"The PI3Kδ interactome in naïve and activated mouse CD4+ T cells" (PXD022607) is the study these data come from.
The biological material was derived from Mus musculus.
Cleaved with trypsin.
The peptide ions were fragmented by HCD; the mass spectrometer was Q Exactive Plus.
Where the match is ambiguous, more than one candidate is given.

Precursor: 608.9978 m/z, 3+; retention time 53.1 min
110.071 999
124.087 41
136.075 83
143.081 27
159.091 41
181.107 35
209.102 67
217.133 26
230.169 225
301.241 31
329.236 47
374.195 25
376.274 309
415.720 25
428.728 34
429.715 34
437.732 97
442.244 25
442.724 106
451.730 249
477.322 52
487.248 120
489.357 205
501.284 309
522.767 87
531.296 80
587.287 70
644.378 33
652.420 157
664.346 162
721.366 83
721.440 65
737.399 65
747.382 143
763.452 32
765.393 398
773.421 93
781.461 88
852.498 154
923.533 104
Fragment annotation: 110.07 (H immonium), 136.08 (Y immonium), 143.08 (AA internal), 181.11 (HA-CO internal), 209.10 (HA internal), 230.17 (intact tag), 301.24 (a1), 329.24 (b1), 376.27 (y1), 442.72 (b6-H2O^2), 451.73 (b6^2), 487.25 (b7^2), 489.36 (y2), 501.28 (b3), 522.77 (b8^2), 587.29 (b9^2), 652.42 (y3), 664.35 (b4), 737.40 (a5), 747.38 (b5-H2O), 763.45 (y4-H2O), 765.39 (b5), 781.46 (y4), 852.50 (y5), 923.53 (y6)
Candidate sequences:
1. [TMT6plex]-VGDYTHAAEYLK[TMT6plex] | 0.99
Mods: a TMT 6/10/11-plex tag on the N-terminus and a TMT 6/10/11-plex tag on K12 | Elemental formula: C78[13C]8H131N17[15N]2O24 | Intensity explained: 85% | Source protein: mRNA cap guanine-N(7) methyltransferase (Rnmt, Q9D0L8) | Protein positions: 423-434 | Protein's organism: Mus musculus